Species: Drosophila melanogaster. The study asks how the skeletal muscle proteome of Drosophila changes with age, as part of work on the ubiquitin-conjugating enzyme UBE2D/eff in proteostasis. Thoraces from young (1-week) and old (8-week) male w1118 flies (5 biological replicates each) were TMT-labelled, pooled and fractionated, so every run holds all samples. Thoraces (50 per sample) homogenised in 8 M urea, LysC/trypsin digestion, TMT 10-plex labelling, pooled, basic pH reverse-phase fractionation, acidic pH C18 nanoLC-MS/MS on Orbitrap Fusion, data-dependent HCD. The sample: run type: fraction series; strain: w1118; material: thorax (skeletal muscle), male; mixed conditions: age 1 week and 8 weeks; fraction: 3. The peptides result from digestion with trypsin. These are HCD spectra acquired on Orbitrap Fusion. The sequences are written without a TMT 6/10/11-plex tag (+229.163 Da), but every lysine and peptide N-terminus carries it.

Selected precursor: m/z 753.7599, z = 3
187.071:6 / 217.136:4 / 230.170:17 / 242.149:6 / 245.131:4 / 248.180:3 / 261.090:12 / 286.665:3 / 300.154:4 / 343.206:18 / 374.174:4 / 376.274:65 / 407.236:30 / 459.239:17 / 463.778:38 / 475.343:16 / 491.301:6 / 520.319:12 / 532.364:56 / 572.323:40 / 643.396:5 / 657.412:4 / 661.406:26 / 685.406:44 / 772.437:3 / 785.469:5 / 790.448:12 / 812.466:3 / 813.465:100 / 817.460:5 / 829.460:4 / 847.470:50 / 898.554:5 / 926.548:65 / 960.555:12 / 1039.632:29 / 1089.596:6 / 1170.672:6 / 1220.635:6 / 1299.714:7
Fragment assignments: y_1 +K (376.274) | y_2 +V (475.343) | y_3 +G (532.364) | y_4 +E (661.406) | y_5 +E (790.448) | y_6 +G (847.470) | y_7 +L (960.555) | y_8 +E (1089.596) | y_9 +M (1220.635) | b_2 +ND (459.239) | b_3 +L (572.323) | b_4 +I (685.406) | b_5 +Q (813.465) | b_6 +L (926.548) | b_7 +L (1039.632) | b_8 +M (1170.672) | b_9 +E (1299.714) | y_4-H2O (643.396) | y_5-H2O (772.437) | y_6-H2O (829.460) | a_4 (657.412) | a_5 (785.469) | a_6 (898.554) | internal-GE (187.071) | internal-LM-CO (217.136) | internal-IQ (242.149) | internal-LM (245.131) | internal-ME (261.090) | internal-ELG (300.154) | internal-LME (374.174) | cleaved tag (230.170)
Candidate: NDLIQLLMELGEEGVK (secure)
Error: -0.8 ppm; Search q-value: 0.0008; Source protein: Probable cytochrome P450 6a13 (Cyp6a13, Q9V4U9); Position in protein: 262-277; Species: Drosophila melanogaster; Precursor neutral mass: 2258.258 Da; Order not fixed by the main ion series: N1-D2